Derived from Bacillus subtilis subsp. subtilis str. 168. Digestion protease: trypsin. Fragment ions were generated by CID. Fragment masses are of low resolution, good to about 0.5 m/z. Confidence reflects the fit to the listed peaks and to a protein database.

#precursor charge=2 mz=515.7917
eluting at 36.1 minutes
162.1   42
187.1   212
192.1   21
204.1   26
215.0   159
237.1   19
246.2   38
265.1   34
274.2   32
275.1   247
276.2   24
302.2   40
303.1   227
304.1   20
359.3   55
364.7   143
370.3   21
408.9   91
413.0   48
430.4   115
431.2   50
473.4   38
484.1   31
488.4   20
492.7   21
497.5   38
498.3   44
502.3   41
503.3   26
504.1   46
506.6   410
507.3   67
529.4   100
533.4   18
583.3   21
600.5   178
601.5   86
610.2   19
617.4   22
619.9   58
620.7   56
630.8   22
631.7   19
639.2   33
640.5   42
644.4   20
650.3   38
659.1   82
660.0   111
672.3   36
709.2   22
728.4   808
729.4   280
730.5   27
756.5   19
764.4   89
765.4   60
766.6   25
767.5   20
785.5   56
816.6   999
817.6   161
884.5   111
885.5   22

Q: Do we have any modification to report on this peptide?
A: The answer is no.

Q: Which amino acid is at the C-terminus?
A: Lysine, symbol K.

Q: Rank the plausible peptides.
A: DVSEAVALVK
P(correct): 99%
Other possibilities: -

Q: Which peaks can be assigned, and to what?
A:
| m/z | ion |
|---|---|
| 187.1 | a2 |
| 215.0 | b2 |
| 246.2 | y2 |
| 274.2 | a3 |
| 302.2 | b3 |
| 359.3 | y3 |
| 408.9 | y8(2+) |
| 430.4 | y4 |
| 431.2 | b4 |
| 502.3 | b5 |
| 506.6 | precursor-18(2+) |
| 529.4 | y5 |
| 583.3 | b6-18 |
| 600.5 | y6 |
| 601.5 | y6 iso1 |
| 672.3 | b7 |
| 785.5 | b8 |
| 816.6 | y8 |
| 817.6 | y8 iso1 |
| 884.5 | b9 |
| 885.5 | b9 iso1 |

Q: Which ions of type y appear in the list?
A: y2, y3, y4, y5, y6 and y8.